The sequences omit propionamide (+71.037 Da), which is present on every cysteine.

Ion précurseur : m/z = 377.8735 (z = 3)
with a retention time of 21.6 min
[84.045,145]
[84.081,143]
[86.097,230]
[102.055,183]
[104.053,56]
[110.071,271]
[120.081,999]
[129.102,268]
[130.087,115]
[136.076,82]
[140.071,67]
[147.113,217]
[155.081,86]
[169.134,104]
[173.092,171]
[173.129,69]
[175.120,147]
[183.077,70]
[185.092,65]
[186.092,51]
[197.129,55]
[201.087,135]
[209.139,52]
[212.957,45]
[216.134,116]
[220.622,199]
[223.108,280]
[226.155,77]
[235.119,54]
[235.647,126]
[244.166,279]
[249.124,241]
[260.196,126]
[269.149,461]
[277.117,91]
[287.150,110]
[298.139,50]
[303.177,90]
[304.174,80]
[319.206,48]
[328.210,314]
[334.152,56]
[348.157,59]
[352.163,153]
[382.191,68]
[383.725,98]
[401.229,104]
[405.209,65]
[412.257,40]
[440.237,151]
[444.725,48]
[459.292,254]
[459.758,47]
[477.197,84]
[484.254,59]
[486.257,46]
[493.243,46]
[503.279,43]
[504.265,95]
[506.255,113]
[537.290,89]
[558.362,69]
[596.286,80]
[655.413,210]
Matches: {"FEAEPVSKPK": 0.99}
Chemical formula: C52H82N12O16; Calculated mass: 1130.5972 Da; Error: +1.3 ppm; Backbone bonds with an ion: 7 of 9; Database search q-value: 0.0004; Source protein: CD2 associated protein (CD2AP, A0A3Q1ME19); Position in protein: 568-577; Species: Bos taurus
Peak labels:
84.045,imm(E-H2O)
84.081,imm(K-NH3)
102.055,imm(E)
120.081,imm(F)
129.102,y1-H2O
130.087,y1-NH3
147.113,y1
226.155,y2-H2O
244.166,y2
249.124,a2
277.117,b2
298.139,int(AEP)
319.206,y6-H2O(2+)
328.210,y6(2+)
348.157,b3
383.725,y7-H2O(2+)
412.257,int(PVSK)
444.725,b8(2+)
459.292,y4
477.197,b4
558.362,y5
655.413,y6

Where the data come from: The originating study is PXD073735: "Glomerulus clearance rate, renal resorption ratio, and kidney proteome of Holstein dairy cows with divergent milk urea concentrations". The biological source of the sample is Bos taurus. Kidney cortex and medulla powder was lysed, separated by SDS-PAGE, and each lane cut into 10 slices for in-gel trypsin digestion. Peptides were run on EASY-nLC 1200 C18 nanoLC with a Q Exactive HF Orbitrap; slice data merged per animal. Sample details: strain: German Holstein; material: kidney cortex and medulla; medium: total mixed ration, 15% crude protein. Digestion enzyme: trypsin. Data acquired on Q Exactive HF.